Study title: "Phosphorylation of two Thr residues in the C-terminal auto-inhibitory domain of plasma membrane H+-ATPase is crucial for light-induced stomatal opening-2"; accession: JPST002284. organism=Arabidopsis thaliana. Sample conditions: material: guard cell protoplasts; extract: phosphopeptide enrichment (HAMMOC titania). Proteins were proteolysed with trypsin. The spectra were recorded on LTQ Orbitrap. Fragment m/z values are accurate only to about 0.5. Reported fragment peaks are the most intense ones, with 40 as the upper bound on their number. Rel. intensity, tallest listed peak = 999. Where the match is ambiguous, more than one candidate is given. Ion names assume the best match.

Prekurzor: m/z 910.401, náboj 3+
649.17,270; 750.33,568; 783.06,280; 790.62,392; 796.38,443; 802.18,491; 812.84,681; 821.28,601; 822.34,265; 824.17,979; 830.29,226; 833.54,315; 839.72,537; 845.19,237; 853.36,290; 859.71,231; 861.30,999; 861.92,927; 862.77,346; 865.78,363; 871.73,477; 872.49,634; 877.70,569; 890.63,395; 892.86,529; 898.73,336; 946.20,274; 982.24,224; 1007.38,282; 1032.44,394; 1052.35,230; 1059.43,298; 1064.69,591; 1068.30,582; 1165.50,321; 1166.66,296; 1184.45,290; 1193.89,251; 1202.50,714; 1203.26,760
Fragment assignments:
  861.92 b18^2+
  1202.50 y25^2+
  812.84 b18-98^2+
  821.28 y8
  1064.69 y11
  1068.30 y22^2+
  877.70 p-98^3+
  750.33 y7
  839.72 y17^2+
  802.18 y25^3+
  1032.44 y21^2+
  1165.50 y12
  833.54 b17^2+
  1166.66 y12 isotope
  1184.45 b25^2+
  1007.38 y10
  783.06 b16^2+
  946.20 b20-18^2+ or b20-17^2+
  649.17 y6
  822.34 y8 isotope
  1052.35 b11
Proposed peptides:
1. SGT[Phospho]PGDASGNKPQTDATGVSATDTASQK - weak
2. S[Phospho]GTPGDASGNKPQTDATGVSATDTASQK - very weak